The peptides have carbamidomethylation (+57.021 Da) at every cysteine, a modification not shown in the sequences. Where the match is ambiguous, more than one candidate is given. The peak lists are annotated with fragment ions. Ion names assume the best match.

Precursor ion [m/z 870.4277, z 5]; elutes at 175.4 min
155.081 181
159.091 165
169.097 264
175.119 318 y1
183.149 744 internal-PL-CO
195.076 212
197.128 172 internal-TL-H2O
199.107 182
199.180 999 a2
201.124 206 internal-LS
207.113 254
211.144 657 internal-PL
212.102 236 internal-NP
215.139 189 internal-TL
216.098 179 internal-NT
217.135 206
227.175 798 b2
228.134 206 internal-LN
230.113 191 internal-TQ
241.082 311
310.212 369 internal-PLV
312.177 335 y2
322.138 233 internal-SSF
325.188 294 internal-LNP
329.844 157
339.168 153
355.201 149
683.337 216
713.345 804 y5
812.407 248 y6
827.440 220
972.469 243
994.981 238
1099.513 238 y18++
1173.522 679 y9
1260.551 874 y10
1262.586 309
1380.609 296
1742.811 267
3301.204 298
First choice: LLMSDGLNTLSSFMLATQLNPLVEEEQLSSNCVCQIHR (low)
Measured neutral mass: 4347.102 Da

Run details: The sample material stems from Homo sapiens. Sample details: strain: HEK-293; material: cells. The enzyme used for digestion was trypsin. The data were collected using HCD fragmentation.